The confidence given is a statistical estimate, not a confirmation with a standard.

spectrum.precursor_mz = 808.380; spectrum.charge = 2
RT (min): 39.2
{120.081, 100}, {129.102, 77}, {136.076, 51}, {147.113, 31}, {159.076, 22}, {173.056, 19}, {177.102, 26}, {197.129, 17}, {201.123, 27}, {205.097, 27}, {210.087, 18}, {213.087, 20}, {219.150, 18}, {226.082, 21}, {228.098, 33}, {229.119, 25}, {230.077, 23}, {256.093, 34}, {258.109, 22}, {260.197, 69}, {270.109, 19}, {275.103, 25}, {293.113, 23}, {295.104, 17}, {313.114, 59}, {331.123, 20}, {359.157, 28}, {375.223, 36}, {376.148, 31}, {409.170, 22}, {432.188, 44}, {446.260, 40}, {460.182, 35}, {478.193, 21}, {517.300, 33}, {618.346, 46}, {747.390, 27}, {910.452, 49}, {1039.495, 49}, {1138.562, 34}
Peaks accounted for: imm F 120.081; y1-18 129.102; imm Y 136.076; y1 147.113; int. GT 159.076; b2 173.056; int. GF-28 177.102; int. VE-28 201.123; int. GF 205.097; int. VE 229.119; b3-18 256.093; int. AAD 258.109; y2 260.197; int. EY-18 275.103; int. EY 293.113; b4-18 313.114; b4 331.123; int. TAAD 359.157; y3 375.223; y4 446.260; b5-18 460.182; b5 478.193; y5 517.300; y6 618.346; y7 747.390; y8 910.452; y9 1039.495; y10 1138.562
Rank 1: DGTGFVEYETAADLK [firm, 99%]
Chemical formula: C71H106N16O27; Neutral mass: 1614.745 Da; Order not shown by the fragments: D1-G2, T3-G4

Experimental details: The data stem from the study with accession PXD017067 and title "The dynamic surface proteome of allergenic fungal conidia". The sample: organism: Alternaria alternata; material: resting conidia. Protein cleavage by trypsin. MS instrument: Q Exactive.